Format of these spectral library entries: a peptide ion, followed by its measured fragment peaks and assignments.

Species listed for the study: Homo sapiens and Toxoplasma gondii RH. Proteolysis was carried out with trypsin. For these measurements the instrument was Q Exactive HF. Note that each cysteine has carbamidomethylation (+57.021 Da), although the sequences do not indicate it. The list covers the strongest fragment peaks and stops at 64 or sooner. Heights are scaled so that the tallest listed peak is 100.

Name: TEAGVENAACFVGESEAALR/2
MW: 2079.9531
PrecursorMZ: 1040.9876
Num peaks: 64
183.150 2
211.145 2
231.098 2 b2
286.146 2
300.193 5
311.171 2
341.147 2 b4-H2O
357.175 2 internal EAGV
359.156 3 b4
369.179 2
404.227 3
430.253 8
440.216 3 b5-H2O
458.228 2 b5
482.263 2
542.256 4
544.789 2
569.256 2 b6-H2O
606.283 2
613.296 2
646.357 10 y6
684.284 2 b7-NH3
701.303 2 b7
707.336 7
736.335 3
755.331 3 b8-NH3
761.395 4
771.331 3
775.389 4 y7
832.418 60 y8
854.401 7
858.419 4
860.460 2
876.418 6
887.601 2
892.397 2
902.448 2
906.381 2
914.470 2 y9-NH3
931.488 34 y9
955.448 8
970.411 7
989.504 19
1005.465 2
1032.521 2
1053.463 5
1056.508 3
1069.491 3
1078.554 42 y10
1083.485 6
1089.591 4
1113.521 17
1154.507 4
1159.601 9
1182.532 3
1200.551 10
1238.587 82 y11
1309.625 100 y12
1380.665 43 y13
1474.651 13
1477.700 10 y14-NH3
1494.701 67 y14
1605.720 18 y15-H2O
1623.755 73 y15
P(correct): 99%

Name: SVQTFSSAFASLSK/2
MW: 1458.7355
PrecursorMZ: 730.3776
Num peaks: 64
120.081 6 immonium F
133.076 5
136.076 4
159.092 4
159.113 11 a2
175.119 5
187.108 5 b2
212.104 8 internal QT-H2O
230.114 5 internal QT
234.146 6 y2
311.147 4
315.176 13
347.230 5 y3
359.171 4
398.203 7 b4-H2O
429.184 5
434.262 18 y4
444.199 7
446.205 9
472.275 4
485.252 18
505.300 20 y5
516.220 7
533.237 5
587.251 7
610.282 7
619.317 14
628.319 25 y12-H2O^2+
636.329 4
652.367 29 y6
674.307 4
680.311 5
712.431 6
714.301 7
723.406 25 y7
751.350 8
759.441 5
787.349 4
792.417 7
806.363 5
810.438 37 y8
830.413 6
856.449 4
862.418 5
876.420 4
879.449 6
892.400 12
894.417 8
897.471 100 y9
909.423 7
919.426 7
951.465 12
979.427 24
981.446 11
989.518 7
1000.492 8
1017.466 13
1026.518 8
1044.538 73 y10
1061.514 8
1079.503 20
1089.506 10
1145.582 88 y11
1178.575 14
P(correct): 99%